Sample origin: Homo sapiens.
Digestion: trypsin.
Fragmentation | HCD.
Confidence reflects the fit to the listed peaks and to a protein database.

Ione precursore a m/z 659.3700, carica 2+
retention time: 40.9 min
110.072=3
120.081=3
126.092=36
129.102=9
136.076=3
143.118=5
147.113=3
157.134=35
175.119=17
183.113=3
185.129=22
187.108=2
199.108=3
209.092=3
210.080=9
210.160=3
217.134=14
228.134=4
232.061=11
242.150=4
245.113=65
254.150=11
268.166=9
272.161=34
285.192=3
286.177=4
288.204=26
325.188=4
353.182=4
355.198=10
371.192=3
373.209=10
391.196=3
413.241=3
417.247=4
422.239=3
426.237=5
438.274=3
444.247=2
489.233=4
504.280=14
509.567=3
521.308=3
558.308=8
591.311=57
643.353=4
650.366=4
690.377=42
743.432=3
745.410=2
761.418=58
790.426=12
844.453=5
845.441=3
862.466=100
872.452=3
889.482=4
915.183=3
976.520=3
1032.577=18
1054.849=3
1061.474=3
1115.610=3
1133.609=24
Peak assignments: y8 862.466, y7 761.418, y5 591.311, y6 690.377, imm(K(ac)-NH3) 126.092, a2 157.134, internal TK[Acetyl] 272.161, y2 288.204, y10 1133.609, b2 185.129, y9 1032.577, y1 175.119, y4 504.280, internal TK[Acetyl]-H2O 254.150, internal TK[Acetyl]T 373.209, internal TK[Acetyl]T-H2O 355.198, b3-H2O 268.166, y10-H2O++ 558.308, imm(K(ac)) 143.118, y8-H2O 844.453, b3 286.177, y3 417.247, parent-H2O++ 650.366, y8-NH3 845.441, b4-H2O 438.274, y10-H2O 1115.610, internal TK[Acetyl]TA 444.247, internal VS 187.108
Match: AITK[Acetyl]TAVSSELR - 90%
PTMs: acetylation on K4 | Monoisotopic mass: 1316.7300 Da | Mass error: -3.4 ppm | Share of listed intensity explained: 73% | From protein: UDP-glucose:glycoprotein glucosyltransferase 1 (UGGT1, Q9NYU2) | Order taken from the database: A1-I2